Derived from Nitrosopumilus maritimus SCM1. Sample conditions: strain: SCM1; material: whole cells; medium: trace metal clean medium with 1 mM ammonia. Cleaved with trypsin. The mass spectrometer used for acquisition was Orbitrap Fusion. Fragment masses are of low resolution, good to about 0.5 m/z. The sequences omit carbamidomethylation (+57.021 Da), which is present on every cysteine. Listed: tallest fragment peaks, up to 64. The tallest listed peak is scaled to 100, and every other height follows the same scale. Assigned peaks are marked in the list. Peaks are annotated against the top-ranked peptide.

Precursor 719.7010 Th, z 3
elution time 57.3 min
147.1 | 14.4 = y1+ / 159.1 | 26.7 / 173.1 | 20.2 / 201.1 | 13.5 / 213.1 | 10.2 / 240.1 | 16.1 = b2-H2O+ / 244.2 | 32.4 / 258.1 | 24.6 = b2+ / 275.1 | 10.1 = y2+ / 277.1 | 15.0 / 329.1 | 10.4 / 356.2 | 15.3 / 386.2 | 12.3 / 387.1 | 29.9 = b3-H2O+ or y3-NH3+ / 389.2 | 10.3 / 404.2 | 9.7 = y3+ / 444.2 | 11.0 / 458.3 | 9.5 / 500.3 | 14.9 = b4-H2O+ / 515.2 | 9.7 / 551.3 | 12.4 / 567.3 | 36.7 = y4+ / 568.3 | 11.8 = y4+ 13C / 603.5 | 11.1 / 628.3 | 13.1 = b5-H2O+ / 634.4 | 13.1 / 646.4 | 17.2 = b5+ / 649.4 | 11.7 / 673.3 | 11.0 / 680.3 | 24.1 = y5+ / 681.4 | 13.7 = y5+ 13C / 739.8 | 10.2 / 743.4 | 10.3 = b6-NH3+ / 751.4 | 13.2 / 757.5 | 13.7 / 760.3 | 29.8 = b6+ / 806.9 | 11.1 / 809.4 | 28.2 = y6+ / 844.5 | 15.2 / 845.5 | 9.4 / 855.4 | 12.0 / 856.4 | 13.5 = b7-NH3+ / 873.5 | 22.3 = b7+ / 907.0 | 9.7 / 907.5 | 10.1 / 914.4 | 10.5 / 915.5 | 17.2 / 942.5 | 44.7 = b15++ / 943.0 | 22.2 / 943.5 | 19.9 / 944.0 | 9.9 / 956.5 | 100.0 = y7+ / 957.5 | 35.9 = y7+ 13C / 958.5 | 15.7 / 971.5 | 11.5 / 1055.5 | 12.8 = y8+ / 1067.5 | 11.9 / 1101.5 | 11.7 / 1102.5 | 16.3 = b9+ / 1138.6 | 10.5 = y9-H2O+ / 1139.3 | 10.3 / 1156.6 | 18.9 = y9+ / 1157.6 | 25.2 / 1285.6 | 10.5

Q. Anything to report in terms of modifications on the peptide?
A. The answer is no.

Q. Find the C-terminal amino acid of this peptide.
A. K = lysine.

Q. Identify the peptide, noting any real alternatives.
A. EQFLQNLQTVFELYEQK 0.99

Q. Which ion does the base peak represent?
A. m/z 956.5 = y7+; the last 7 residues (FELYEQK), charge 1+.

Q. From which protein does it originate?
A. Aldo/keto reductase (Nmar_0937, A9A2C2), residues 186 to 202.